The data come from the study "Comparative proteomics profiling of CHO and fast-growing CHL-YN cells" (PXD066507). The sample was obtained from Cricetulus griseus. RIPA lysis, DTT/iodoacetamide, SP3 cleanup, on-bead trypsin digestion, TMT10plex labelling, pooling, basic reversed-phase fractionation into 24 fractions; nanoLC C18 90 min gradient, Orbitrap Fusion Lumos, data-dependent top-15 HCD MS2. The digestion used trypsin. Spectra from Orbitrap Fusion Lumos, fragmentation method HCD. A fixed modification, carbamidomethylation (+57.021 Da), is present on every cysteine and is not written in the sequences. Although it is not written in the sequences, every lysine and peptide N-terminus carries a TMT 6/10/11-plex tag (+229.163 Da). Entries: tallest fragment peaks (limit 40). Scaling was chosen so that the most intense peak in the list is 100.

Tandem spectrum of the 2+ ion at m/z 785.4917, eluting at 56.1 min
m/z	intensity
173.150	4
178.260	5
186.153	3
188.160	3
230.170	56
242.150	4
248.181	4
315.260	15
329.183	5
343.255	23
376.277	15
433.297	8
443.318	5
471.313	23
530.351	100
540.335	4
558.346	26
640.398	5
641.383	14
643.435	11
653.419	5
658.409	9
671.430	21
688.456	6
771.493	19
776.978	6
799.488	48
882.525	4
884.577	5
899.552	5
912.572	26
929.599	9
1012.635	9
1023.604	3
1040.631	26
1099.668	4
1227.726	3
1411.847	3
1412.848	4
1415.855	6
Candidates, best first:
- LQSLQLQPGK 0.99
PTMs: only the fixed ones
Chemical formula: C65[13C]8H126N16[15N]2O19
Calculated monoisotopic mass: 1568.9656 Da
Precursor error: +2.1 ppm
Backbone bonds with an ion: 9 of 9
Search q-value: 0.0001
Source protein: Sterol carrier protein 2 (Scp2, G3GW11)
Organism: Cricetulus griseus
Observed mass: 1568.969 Da
Order not shown by the fragments: none
Marked peaks:
- y1 +K, 376.277
- y2 +G, 433.297
- y3 +P, 530.351
- y4 +Q, 658.409
- y5 +L, 771.493
- y6 +Q, 899.552
- y7 +L, 1012.635
- y8 +S, 1099.668
- y9 +Q, 1227.726
- b1 +L, 343.255
- b2 +Q, 471.313
- b3 +S, 558.346
- b4 +L, 671.430
- b5 +Q, 799.488
- b6 +L, 912.572
- b7 +Q, 1040.631
- y4-H2O, 640.398
- y4-NH3, 641.383
- y6-NH3, 882.525
- b3-H2O, 540.335
- b4-H2O, 653.419
- b7-NH3, 1023.604
- a1, 315.260
- a2, 443.318
- a4, 643.435
- a6, 884.577
- precursor-NH3²⁺, 776.978
- int LQ, 242.150
- int QSL, 329.183
- tag ion, 230.170